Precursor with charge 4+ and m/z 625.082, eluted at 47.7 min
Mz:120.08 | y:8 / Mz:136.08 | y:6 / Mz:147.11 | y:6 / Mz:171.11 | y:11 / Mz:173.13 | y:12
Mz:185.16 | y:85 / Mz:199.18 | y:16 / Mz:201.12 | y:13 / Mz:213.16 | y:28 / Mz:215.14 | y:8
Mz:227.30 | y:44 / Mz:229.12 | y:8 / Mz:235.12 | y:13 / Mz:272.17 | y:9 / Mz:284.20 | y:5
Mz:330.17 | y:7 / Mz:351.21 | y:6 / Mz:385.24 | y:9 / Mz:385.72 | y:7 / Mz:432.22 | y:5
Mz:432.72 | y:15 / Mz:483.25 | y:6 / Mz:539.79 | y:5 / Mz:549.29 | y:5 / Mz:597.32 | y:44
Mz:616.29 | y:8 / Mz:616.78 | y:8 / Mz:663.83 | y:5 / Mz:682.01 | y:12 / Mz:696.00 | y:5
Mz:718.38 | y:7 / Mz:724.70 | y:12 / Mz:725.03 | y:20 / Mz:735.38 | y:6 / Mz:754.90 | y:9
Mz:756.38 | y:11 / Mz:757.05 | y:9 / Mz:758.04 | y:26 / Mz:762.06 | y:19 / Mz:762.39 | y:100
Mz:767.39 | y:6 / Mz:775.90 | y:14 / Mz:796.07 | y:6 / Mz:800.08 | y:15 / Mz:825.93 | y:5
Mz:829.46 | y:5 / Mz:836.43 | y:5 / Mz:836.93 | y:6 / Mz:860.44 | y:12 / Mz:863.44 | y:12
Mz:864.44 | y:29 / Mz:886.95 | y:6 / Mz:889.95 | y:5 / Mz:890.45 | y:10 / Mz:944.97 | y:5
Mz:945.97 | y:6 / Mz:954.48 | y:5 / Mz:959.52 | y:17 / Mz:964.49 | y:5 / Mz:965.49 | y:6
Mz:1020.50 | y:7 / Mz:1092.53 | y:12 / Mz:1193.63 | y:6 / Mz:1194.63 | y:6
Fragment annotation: y20^3 at 762.39, a2 at 185.16, y10^2 at 597.32, b2 at 213.16, y19^3 M+1 at 725.03, y8 at 959.52, y21^3 at 800.08, y13^2 at 775.90, int(EV-CO) at 201.12, int(PH) at 235.12, y17^3 at 682.01, y7 at 860.44, y19^3 at 724.70, int(LG) at 171.11, y15^2 M+1 at 890.45, int(EV) at 229.12, y12^2 at 718.38, y10 M+1 at 1194.63, y10 at 1193.63, y13-NH3^2 at 767.39, y9-H2O^2 at 539.79, int(ILG) at 284.20, y15^2 at 889.95, y16-H2O^2 at 944.97
Top hit: VILGAHQEVN(+0.98)LEPHVQEIEVSR (prob. 0.90)
Modified residues: deamidation on N10
Calculated mass: 2496.2973 Da
Explained intensity: 54%
Bond coverage: 10 of 21
From protein: Plasminogen (PLG, P00747)
Position in protein: 635-656
Species: Homo sapiens
Neutral mass: 2496.299 Da

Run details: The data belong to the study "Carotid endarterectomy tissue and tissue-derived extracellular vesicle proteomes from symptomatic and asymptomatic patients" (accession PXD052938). Sample species: Homo sapiens. Digested with trypsin. Run on Orbitrap Exploris 480, fragmented with HCD.